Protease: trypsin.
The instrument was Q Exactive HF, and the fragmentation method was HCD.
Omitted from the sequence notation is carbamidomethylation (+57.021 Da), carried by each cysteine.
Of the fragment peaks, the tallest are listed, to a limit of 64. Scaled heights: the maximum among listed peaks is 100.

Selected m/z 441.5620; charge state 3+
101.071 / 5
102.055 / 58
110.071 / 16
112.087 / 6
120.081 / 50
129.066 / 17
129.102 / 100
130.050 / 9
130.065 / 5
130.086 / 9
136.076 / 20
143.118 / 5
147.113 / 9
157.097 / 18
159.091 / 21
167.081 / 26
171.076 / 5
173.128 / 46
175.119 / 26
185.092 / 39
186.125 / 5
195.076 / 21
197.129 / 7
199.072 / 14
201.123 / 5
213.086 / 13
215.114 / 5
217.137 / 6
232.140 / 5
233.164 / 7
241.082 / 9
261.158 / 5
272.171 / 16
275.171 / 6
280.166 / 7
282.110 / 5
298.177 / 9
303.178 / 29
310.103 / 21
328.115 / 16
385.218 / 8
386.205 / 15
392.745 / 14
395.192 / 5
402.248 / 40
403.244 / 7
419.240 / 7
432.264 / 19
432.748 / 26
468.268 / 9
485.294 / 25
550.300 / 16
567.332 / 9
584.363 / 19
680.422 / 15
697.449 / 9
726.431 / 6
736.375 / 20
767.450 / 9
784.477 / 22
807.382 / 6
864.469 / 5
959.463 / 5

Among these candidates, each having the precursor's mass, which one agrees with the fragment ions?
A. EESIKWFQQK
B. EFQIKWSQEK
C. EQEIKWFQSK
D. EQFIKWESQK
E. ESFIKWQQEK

A

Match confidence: 99%
What each peak is: y1-H2O at 129.102, a1 at 102.055, imm(F) at 120.081, y6++ at 432.748, imm(W) at 159.091, y5 at 736.375, b3-H2O at 328.115, y4 at 550.300, y3-NH3 at 386.205, y1 at 147.113, b2-H2O at 241.082, y1-NH3 at 130.086, y3-H2O at 385.218, y2 at 275.171, y6 at 864.469, imm(Q) at 101.071